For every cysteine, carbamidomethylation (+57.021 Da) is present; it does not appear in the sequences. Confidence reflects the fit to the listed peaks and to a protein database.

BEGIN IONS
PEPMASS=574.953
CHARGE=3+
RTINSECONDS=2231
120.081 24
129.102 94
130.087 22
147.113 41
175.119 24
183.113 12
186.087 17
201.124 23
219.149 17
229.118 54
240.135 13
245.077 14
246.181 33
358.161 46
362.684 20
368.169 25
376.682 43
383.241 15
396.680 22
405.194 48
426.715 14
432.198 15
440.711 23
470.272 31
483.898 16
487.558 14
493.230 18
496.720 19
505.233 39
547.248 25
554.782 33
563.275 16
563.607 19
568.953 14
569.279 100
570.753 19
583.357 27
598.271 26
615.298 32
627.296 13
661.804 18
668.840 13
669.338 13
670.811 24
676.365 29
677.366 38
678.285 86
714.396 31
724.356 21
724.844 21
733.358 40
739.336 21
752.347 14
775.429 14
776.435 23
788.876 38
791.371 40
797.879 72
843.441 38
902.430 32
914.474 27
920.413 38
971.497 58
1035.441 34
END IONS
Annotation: 147.113 (y1+), 246.181 (y2+), 383.241 (y3+), 470.272 (y4+), 583.357 (y5+), 714.396 (y6+), 843.441 (y7+), 914.474 (y8+), 971.497 (y9+), 554.782 (y10++), 668.840 (y12++), 733.358 (y13++), 797.879 (y14++), 615.298 (b5+), 376.682 (b6++), 405.194 (b7++), 440.711 (b8++), 505.233 (b9++), 570.753 (b10++), 627.296 (b11++), 670.811 (b12++), 739.336 (b13++), 788.876 (b14++), 129.102 (y1-H2O+), 130.087 (y1-NH3+), 724.356 (y13-H2O++), 724.844 (y13-NH3++), 240.135 (b2-H2O+), 598.271 (b5-NH3+), 368.169 (b6-NH3++), 791.371 (b7-H2O+), 396.680 (b7-NH3++), 432.198 (b8-NH3++), 496.720 (b9-NH3++), 661.804 (b12-H2O++), 568.953 (prec-H2O+++), 569.279 (prec-NH3+++), 183.113 (internal-LS-H2O), 201.124 (internal-LS), 229.118 (internal-LD), 358.161 (internal-ELD), 669.338 (y12++ isotope)
Putative peptide: KEELDHGAEMLSHVK (very high, 99%)
Calculated mass: 1721.8407 Da
Matched intensity: 71%
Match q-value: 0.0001
Residues whose order the peaks leave open: L4-D5

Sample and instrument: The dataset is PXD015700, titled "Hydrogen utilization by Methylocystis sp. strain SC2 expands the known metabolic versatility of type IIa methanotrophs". The sample under study is from Methylocystis hydrogenophila. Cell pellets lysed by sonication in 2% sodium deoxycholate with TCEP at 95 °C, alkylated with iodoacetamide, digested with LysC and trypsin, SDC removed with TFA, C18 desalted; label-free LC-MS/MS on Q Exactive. Recorded for this sample: strain: SC2; material: cells. Proteins were subjected to digestion with trypsin. Spectra from Q Exactive.